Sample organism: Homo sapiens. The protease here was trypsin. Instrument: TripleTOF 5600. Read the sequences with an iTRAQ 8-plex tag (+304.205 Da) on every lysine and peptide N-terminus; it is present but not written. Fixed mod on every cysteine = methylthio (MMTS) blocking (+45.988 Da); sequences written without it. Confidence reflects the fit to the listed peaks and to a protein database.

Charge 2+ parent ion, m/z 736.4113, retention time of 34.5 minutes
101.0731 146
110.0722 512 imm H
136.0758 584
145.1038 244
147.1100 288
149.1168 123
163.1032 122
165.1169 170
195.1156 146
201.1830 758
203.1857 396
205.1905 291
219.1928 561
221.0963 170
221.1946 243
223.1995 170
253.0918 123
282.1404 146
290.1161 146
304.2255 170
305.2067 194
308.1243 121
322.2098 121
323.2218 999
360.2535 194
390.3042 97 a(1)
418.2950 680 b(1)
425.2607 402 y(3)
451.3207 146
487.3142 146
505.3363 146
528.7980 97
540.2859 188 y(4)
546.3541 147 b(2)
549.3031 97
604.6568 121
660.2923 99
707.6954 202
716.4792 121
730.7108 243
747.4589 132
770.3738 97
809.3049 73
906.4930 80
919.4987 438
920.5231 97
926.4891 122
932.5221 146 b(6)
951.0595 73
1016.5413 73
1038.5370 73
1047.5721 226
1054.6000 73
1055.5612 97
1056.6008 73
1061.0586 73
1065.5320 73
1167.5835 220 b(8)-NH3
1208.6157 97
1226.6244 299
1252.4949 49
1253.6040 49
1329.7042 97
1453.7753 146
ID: LQAVTDDHIR, probability 90%
Modifications: only the fixed ones
Chemical formula: C56[13C]7H106N19[15N]O20
Error: -1.2 ppm
Intensity explained: 18%
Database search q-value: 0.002
Source protein: Flavin reductase (NADPH) (BLVRB, P30043)
Location: 125-134
Protein's organism: Homo sapiens
Neutral mass: 1470.808 Da
Order not fixed by the main ion series: A3-D6, H8-R10